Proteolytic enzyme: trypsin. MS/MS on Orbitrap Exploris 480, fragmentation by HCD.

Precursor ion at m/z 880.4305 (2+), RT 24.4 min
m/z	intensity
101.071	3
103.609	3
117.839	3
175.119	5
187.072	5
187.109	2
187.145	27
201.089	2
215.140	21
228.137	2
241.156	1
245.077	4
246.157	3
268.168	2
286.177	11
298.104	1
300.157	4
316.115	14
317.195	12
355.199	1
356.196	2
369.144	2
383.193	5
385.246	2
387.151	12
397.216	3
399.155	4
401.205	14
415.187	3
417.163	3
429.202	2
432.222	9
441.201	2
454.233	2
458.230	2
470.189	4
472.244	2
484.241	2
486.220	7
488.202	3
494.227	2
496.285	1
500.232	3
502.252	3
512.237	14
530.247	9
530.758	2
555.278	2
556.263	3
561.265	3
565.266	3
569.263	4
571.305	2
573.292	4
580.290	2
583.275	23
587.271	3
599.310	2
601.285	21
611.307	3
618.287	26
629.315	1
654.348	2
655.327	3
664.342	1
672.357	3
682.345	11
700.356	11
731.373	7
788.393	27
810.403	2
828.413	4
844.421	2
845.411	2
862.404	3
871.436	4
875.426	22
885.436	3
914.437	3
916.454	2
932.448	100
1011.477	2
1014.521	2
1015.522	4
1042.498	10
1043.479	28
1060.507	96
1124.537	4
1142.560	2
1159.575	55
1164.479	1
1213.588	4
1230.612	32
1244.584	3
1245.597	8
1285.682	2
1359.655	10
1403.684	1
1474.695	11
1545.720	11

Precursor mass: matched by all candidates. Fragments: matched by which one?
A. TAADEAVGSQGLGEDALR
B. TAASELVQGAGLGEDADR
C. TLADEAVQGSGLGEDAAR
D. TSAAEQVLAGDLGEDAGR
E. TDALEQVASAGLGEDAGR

Answer: C

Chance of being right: 0.99
Peak assignments: 175.119 y1 | 246.157 y2 | 317.195 y3 | 432.222 y4 | 561.265 y5 | 618.287 y6 | 731.373 y7 | 788.393 y8 | 875.426 y9 | 932.448 y10 | 1060.507 y11 | 530.758 y11++ | 1159.575 y12 | 580.290 y12++ | 1230.612 y13 | 1359.655 y14 | 1474.695 y15 | 1545.720 y16 | 215.140 b2 | 286.177 b3 | 401.205 b4 | 530.247 b5 | 601.285 b6 | 700.356 b7 | 828.413 b8 | 885.436 b9 | 914.437 y10-H2O | 1042.498 y11-H2O | 1043.479 y11-NH3 | 1213.588 y13-NH3 | 268.168 b3-H2O | 383.193 b4-H2O | 512.237 b5-H2O | 583.275 b6-H2O | 682.345 b7-H2O | 810.403 b8-H2O | 1011.477 b11-H2O | 187.145 a2 | 502.252 a5 | 573.292 a6 | 672.357 a7 | 187.072 int AD | 201.089 int EA | 228.137 int VQ | 245.077 int DE | 298.104 int ADE-H2O | 300.157 int LAD | 316.115 int ADE | 356.196 int AVQG | 387.151 int ADEA | 415.187 int DEAV | 429.202 int LADE | 101.071 immonium Q